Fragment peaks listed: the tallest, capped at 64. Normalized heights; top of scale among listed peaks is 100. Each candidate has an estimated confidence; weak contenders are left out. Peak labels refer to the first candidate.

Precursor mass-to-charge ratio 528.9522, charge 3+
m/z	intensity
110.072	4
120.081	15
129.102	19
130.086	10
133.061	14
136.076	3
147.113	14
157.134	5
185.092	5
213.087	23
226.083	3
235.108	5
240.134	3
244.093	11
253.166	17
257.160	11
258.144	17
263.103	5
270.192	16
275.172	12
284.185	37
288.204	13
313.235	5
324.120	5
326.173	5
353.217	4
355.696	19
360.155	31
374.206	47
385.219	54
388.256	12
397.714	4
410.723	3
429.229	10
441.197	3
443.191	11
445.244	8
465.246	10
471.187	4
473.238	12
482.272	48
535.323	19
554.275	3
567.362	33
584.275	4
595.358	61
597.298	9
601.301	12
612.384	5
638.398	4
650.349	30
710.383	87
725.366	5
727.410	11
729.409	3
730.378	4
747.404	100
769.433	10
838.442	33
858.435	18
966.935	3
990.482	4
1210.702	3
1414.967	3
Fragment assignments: 147.113: y1+ +K | 275.172: y2+ +Q | 388.256: y3+ +L | 535.323: y4+ +F | 650.349: y5+ +D | 747.404: y6+ +P | 374.206: y6++ | 990.482: y8+ +DQ | 270.192: b2+ +LR | 385.219: b3+ +D | 482.272: b4+ +P | 595.358: b5+ +L | 710.383: b6+ +D | 355.696: b6++ | 838.442: b7+ +Q | 129.102: y1-H2O+ | 130.086: y1-NH3+ | 257.160: y2-H2O+ | 258.144: y2-NH3+ | 730.378: y6-NH3+ | 858.435: y7-NH3+ | 429.229: y7-H2O++ | 253.166: b2-NH3+ | 465.246: b4-NH3+ | 410.723: b7-H2O++ | 567.362: a5+ | 185.092: internal DP-CO | 213.087: internal DP | 235.108: internal DF-CO | 244.093: internal DQ | 263.103: internal DF | 326.173: internal DPL | 360.155: internal PDF | 441.197: internal DPLD | 473.238: internal PDFL | 601.301: internal PDFLQ | 120.081: imm(F)
Match: LRDPLDQPDFLQK (confidence 99%)
Modified residues: none | Elemental formula: C71H113N19O22 | Calculated monoisotopic mass: 1583.8308 Da | Error: +2.5 ppm | Share of listed intensity explained: 82% | Cleavages seen: 11 of 12 | Protein: Stabilizer of axonemal microtubules 4 (SAXO4, Q7Z5V6) | Observed mass: 1583.835 Da | Residues whose order the peaks leave open: L1-R2

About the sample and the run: Sample species: Homo sapiens. Tandem mass spectra were obtained by HCD.